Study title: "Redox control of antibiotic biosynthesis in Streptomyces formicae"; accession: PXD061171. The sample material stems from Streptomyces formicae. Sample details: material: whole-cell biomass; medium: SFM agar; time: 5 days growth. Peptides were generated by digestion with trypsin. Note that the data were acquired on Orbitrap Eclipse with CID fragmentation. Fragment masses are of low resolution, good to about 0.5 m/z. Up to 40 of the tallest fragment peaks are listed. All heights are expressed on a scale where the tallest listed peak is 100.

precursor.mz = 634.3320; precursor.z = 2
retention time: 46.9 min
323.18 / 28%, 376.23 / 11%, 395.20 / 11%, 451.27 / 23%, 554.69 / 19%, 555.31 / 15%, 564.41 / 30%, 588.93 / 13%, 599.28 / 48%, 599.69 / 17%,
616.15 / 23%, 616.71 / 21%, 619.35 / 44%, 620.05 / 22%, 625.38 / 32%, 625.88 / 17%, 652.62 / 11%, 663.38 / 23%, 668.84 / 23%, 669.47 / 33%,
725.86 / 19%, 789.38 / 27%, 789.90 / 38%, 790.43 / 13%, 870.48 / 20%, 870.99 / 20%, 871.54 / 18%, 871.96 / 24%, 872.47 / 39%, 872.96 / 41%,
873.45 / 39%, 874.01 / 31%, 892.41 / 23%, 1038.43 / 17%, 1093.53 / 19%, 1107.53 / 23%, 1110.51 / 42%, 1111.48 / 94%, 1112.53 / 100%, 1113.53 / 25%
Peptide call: [TMTpro]-AC[Carbamidomethyl]LC[Carbamidomethyl]AAAAR (favoured, 65%) / [TMTpro]-AC[Carbamidomethyl]LPAM[Oxidation]ER (outside chance, 20%)
More than one sequence is compatible with the scan.
Observed mass: 1266.649 Da
Fragment ions, assuming the first: 619.35 y6 | 625.38 p-H2O^2 | 892.41 y8 | 1093.53 b8 | 376.23 b1